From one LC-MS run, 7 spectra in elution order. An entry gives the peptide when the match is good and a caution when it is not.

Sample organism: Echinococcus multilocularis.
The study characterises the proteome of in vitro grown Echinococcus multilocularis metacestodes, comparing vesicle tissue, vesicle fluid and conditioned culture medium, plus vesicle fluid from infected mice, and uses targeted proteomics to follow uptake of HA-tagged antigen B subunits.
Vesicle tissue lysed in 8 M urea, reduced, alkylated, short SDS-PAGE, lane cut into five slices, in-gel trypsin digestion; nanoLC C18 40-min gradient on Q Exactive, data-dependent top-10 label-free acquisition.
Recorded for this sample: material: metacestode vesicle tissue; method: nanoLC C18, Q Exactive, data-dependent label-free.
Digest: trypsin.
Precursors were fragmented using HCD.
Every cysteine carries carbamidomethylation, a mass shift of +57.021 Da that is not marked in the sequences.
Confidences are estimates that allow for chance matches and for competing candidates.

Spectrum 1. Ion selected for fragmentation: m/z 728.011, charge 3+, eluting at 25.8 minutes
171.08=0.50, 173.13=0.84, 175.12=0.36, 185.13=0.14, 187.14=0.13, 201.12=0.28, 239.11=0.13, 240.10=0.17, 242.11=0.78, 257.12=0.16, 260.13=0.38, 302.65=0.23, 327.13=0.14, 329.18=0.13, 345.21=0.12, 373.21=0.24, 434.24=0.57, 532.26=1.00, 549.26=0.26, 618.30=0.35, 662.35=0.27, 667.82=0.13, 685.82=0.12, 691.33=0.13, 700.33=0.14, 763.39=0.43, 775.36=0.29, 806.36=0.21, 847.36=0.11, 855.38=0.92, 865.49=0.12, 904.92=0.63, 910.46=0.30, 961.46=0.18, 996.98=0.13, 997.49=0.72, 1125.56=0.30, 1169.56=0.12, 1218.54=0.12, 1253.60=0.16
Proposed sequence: STALVCSQVGDTRPLTCCR as its M+1 isotope
Conf.: 99%
Intensity explained: 55%
From protein: U4:U6 small nuclear ribonucleoprotein Prp4 (EmuJ_000792350, A0A068Y737)
Position in protein: 176-194
Precursor neutral mass: 2181.011 Da (M+1 peak)
Matched peaks: 175.12 = y1 +R, 806.36 = y6, 532.26 = y8²⁺ +TR, 667.82 = y11²⁺ +VGD, 775.36 = y13²⁺ +SQ, 855.38 = y14²⁺ +C, 904.92 = y15²⁺ +V, 961.46 = y16²⁺ +L, 996.98 = y17²⁺ +A, 260.13 = b3 +STA, 373.21 = b4 +L, 1218.54 = y10-NH3, 171.08 = b2-H2O, 242.11 = b3-H2O, 345.21 = a4, 185.13 = internal AL, 997.49 = y17²⁺ 13C

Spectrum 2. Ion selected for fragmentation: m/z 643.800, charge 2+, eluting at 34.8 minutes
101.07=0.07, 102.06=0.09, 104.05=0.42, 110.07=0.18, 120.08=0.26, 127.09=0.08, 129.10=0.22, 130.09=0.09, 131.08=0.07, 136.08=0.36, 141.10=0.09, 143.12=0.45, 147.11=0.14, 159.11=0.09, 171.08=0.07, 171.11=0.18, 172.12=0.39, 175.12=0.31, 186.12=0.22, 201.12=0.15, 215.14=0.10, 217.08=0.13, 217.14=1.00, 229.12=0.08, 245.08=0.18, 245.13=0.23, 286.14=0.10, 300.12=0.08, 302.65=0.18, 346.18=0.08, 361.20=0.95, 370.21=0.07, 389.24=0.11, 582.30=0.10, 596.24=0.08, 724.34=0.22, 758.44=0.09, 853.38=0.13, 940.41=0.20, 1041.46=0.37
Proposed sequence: MLTSEFTDWR as its M+1 isotope
Conf.: 99%
Intensity explained: 53%
From protein: Eukaryotic translation initiation factor 3 subunit B (EmuJ_000445000, A0A068Y295)
Position in protein: 612-621
Precursor neutral mass: 1285.585 Da (M+1 peak)
Matched peaks: 175.12 = y1 +R, 361.20 = y2 +W, 724.34 = y5 +FTD, 853.38 = y6 +E, 940.41 = y7 +S, 1041.46 = y8 +T, 245.13 = b2 +ML, 346.18 = b3 +T, 217.14 = a2, 215.14 = internal LT, 217.08 = internal SE, 102.06 = immonium E, 104.05 = immonium M, 120.08 = immonium F

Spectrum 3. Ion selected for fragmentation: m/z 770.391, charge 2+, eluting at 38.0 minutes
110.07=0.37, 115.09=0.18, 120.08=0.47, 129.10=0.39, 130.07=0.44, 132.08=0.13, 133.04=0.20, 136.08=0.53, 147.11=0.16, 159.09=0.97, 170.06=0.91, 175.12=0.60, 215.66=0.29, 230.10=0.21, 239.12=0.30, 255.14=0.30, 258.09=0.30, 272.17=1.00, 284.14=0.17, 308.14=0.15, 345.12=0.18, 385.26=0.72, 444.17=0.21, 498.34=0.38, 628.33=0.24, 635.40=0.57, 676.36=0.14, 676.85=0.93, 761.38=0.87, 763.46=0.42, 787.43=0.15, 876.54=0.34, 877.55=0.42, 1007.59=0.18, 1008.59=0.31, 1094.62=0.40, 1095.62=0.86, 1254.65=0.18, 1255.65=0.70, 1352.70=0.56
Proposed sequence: WPCSMLQHILPR as its M+2 isotope
Conf.: 90%
Intensity explained: 66%
From protein: Alpha-1,4 glucan phosphorylase (EmuJ_000501600, A0A068Y3L6)
Position in protein: 384-395
Precursor neutral mass: 1538.767 Da (M+2 peak)
Matched peaks: 175.12 = y1 +R, 272.17 = y2 +P, 385.26 = y3 +L, 498.34 = y4 +I, 635.40 = y5 +H, 763.46 = y6 +Q, 876.54 = y7 +L, 1007.59 = y8 +M, 1094.62 = y9 +S, 1254.65 = y10 +C, 676.36 = y11²⁺ +P, 284.14 = b2 +WP, 444.17 = b3 +C, 255.14 = y2-NH3, 230.10 = internal PC-CO, 258.09 = internal PC, 345.12 = internal PCS, 110.07 = immonium H, 133.04 = immonium C(cam), 159.09 = immonium W, 676.85 = y11²⁺ 13C, 877.55 = y7 13C, 1008.59 = y8 13C, 1095.62 = y9 13C, 1255.65 = y10 13C

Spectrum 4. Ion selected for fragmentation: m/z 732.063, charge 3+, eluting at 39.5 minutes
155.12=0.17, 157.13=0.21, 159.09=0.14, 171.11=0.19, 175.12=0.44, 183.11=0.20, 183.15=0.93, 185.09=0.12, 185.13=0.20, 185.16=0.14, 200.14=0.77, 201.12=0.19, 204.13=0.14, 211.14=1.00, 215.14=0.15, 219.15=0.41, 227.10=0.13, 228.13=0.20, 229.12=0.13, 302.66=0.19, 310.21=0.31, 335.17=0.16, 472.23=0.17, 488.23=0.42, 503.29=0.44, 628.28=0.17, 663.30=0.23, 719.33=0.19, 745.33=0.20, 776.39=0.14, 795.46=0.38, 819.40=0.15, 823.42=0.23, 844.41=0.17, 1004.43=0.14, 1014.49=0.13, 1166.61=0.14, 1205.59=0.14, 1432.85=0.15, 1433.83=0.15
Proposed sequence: FVPLVANGEVFSHPLLHMGK as its M+2 isotope
Conf.: 70%
Other candidates: FVPLVAN[Deamidated]GEVFSHPLLHMGK as its M+1 isotope, probability 20%
The extra dalton could be deamidation or an isotope peak.
From protein: Thioredoxin fold (EmuJ_000359800, A0A068XW94)
Position in protein: 292-311
Precursor neutral mass: 2193.167 Da (M+2 peak)
Matched peaks for the leading candidate: 204.13 = y2 +GK, 335.17 = y3 +M, 472.23 = y4 +H, 795.46 = y7 +PLL, 1166.61 = y10 +FSH, 219.15 = a2

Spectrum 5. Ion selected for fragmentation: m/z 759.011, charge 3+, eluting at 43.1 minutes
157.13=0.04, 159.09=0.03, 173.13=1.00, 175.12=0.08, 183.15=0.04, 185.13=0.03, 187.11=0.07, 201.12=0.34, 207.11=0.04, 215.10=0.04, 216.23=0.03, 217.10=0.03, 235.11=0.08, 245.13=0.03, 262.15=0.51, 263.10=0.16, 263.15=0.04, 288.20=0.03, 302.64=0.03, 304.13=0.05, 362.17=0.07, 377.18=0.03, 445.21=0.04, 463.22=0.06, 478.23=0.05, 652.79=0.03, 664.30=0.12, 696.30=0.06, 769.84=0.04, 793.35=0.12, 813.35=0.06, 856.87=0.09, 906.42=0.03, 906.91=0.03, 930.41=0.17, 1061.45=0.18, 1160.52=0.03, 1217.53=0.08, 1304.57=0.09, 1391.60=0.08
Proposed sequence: TVFDVSSFSSGVMHEWTDSR as its M+1 isotope
Conf.: 99%
Intensity explained: 92%
From protein: BTB:POZ domain containing protein (EmuJ_000201500, A0A087W0V9)
Position in protein: 385-404
Precursor neutral mass: 2274.011 Da (M+1 peak)
Matched peaks: 175.12 = y1 +R, 262.15 = y2 +S, 377.18 = y3 +D, 478.23 = y4 +T, 664.30 = y5 +W, 793.35 = y6 +E, 930.41 = y7 +H, 1061.45 = y8 +M, 1160.52 = y9 +V, 1217.53 = y10 +G, 1304.57 = y11 +S, 652.79 = y11²⁺, 1391.60 = y12 +S, 696.30 = y12²⁺, 769.84 = y13²⁺ +F, 813.35 = y14²⁺ +S, 856.87 = y15²⁺ +S, 201.12 = b2 +TV, 463.22 = b4 +FD, 245.13 = y2-NH3, 445.21 = b4-H2O, 173.13 = a2, 187.11 = internal VS, 207.11 = internal SF-CO, 215.10 = internal DV, 217.10 = internal SF-H2O, 235.11 = internal SF, 263.10 = internal FD, 362.17 = internal VFD, 159.09 = immonium W

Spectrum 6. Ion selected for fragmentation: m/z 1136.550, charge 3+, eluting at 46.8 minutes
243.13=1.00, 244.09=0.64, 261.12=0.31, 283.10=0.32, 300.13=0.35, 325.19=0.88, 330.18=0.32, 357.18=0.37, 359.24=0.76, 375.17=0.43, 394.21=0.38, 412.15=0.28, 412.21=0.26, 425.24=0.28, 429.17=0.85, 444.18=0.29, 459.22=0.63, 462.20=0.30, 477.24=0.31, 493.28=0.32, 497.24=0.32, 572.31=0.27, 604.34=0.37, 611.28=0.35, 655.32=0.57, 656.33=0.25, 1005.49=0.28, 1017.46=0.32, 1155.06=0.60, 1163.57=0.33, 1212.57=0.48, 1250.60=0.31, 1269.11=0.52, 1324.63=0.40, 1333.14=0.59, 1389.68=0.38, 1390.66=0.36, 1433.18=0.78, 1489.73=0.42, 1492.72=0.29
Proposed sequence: NANELSIQLDTMAERLDELSGTSSQTQDAIR as its M+1 isotope
Conf.: 90%
Intensity explained: 57%
From protein: Paramyosin (EmuJ_000763300, A0A068YCY6)
Position in protein: 47-77
Precursor neutral mass: 3406.628 Da (M+1 peak)
Matched peaks: 359.24 = y3 +AIR, 1005.49 = y9, 1163.57 = y11 +GT, 1250.60 = y12 +S, 1492.72 = y14 +EL, 1155.06 = y21²⁺, 1212.57 = y22²⁺ +D, 1269.11 = y23²⁺ +L, 1333.14 = y24²⁺ +Q, 1389.68 = y25²⁺ +I, 1433.18 = y26²⁺ +S, 1489.73 = y27²⁺ +L, 300.13 = b3 +NAN, 429.17 = b4 +E, 1324.63 = y24-NH3²⁺, 283.10 = b3-NH3, 611.28 = b6-H2O, 243.13 = internal EL, 244.09 = internal NE, 357.18 = internal NEL

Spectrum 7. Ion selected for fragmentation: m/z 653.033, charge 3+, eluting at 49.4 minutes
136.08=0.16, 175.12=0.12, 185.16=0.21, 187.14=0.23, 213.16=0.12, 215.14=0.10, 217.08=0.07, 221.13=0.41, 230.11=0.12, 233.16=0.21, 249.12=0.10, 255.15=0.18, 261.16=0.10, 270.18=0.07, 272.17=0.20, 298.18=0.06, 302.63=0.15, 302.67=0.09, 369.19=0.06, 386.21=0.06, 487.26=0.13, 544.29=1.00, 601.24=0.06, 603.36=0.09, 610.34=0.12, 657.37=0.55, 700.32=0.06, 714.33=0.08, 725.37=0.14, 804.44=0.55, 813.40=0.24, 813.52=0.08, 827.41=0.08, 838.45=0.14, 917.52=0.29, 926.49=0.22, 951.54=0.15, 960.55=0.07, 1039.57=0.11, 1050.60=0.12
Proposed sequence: IVGIDEADLILFIGTNPR as its M+1 isotope
Conf.: 99%
Intensity explained: 63%
From protein: NADH-ubiquinone oxidoreductase 75 kDa subunit, mitochondrial (EmuJ_001075900, A0A068YLU2)
Position in protein: 425-442
Precursor neutral mass: 1956.077 Da (M+1 peak)
Matched peaks: 175.12 = y1 +R, 272.17 = y2 +P, 386.21 = y3 +N, 487.26 = y4 +T, 544.29 = y5 +G, 657.37 = y6 +I, 804.44 = y7 +F, 917.52 = y8 +L, 213.16 = b2 +IV, 270.18 = b3 +G, 813.40 = b8, 926.49 = b9 +L, 1039.57 = b10 +I, 255.15 = y2-NH3, 369.19 = y3-NH3, 185.16 = a2, 233.16 = internal LF-CO, 261.16 = internal LF